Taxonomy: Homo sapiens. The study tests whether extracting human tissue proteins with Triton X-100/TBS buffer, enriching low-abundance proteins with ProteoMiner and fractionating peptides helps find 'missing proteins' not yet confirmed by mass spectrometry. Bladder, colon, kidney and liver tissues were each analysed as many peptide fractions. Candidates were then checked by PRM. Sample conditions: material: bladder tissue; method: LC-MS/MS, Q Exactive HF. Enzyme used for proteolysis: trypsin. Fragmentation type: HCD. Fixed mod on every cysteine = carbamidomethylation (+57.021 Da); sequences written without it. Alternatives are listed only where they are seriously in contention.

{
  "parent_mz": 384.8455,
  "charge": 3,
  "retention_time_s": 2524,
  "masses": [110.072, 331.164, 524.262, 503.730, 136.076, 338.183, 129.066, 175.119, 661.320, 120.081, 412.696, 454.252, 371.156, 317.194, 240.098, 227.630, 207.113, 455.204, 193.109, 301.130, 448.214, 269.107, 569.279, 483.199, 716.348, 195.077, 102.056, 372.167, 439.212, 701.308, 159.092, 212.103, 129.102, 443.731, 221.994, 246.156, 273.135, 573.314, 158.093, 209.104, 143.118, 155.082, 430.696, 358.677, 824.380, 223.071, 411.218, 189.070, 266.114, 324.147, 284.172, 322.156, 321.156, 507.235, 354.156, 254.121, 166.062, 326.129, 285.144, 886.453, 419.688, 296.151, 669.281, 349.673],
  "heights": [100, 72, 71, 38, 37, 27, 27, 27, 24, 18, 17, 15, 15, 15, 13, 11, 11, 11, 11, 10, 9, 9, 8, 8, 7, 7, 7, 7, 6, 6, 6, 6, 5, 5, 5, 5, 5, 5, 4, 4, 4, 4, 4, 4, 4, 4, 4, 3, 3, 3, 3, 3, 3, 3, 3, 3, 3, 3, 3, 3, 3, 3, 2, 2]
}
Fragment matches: a1 at 102.056; immonium H at 110.072; immonium Y at 136.076; y1-NH3 at 158.093; immonium W at 159.092; y1 at 175.119; b2-H2O at 240.098; y3-NH3^2+ at 254.121; internal-YH-CO at 273.135; internal-HW-CO at 296.151; internal-YH at 301.130; y2-NH3 at 321.156; internal-HW at 324.147; y4^2+ at 331.164; y2 at 338.183; internal-AYH at 372.167; y5^2+ at 412.696; y6^2+ at 448.214; y7-NH3^2+ at 503.730; y3-NH3 at 507.235; y3 at 524.262; y4 at 661.320; y5 at 824.380
Matches:
  EQAYHWYR	0.99
Modifications: none
Chemical formula: C54H69N15O14
Calculated monoisotopic mass: 1151.5148 Da
Explained intensity: 64%
Cleavages seen: 6 of 7
Source protein: Mitogen-activated protein kinase kinase kinase 6 (MAP3K6, O95382)
Residues: 376-383
Measured neutral mass: 1151.515 Da